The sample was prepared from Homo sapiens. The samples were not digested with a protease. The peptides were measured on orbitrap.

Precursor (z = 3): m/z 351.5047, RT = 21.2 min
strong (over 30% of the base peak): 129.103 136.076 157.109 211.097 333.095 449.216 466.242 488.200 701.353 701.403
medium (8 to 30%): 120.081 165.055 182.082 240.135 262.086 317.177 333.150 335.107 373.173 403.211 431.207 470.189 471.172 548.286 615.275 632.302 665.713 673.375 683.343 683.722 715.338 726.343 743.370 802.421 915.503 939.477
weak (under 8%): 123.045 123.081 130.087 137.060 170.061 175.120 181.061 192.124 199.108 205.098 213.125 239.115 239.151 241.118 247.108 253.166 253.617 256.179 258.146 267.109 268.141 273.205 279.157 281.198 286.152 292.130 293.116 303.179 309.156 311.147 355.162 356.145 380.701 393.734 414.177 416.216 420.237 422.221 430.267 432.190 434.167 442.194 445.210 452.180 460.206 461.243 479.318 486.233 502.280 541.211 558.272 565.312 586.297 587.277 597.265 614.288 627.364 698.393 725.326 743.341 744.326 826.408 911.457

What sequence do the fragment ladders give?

Precursor m/z 351.5047 at 3+ works out to 1051.492 Da neutral mass.

y series, C-terminal residue first, counted from water plus a proton (19.018):
y1 182.082: +163.064 = Y
y3 466.242: +284.160 = a gap, perhaps Q + R
y4 565.312: +99.070 = V
Subtracting the last y ion from MH+: 487.19 = a gap that this step does not resolve

From a start of one proton (1.007), the b ions read from the N-terminal end:
b2 258.146: +257.139 = a gap, perhaps E + K, or R + T
b3 373.173: +115.027 = D
b4 488.200: +115.027 = D
b6 743.370: +255.170 = a gap, perhaps R + V
Last b ion to MH+ minus water: 291.12 = a gap, perhaps Q + Y

From b 743.370, y 466.242 and the neutral mass: 156.11 = R
From b 743.370, y 182.082 and the neutral mass: 128.05 = Q

These steps get as far as [257.139]DDVRQY, leaving the gaps open.

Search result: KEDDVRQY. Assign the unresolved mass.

Gap 257.139 -> KE (257.138)
Whole peptide: calculated 1051.493 Da, measured 1051.492.

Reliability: 0.99
Peak identities: 136.076 imm(Y), 182.082 y1, 240.135 b2-H2O, 241.118 b2-NH3, 258.146 b2, 292.130 y2-H2O, 293.116 y2-NH3, 355.162 b3-H2O, 356.145 b3-NH3, 373.173 b3, 449.216 y3-NH3, 460.206 a4, 466.242 y3, 470.189 b4-H2O, 471.172 b4-NH3, 486.233 internal DDVR, 488.200 b4, 548.286 y4-NH3, 565.312 y4, 726.343 b6-NH3, 743.370 b6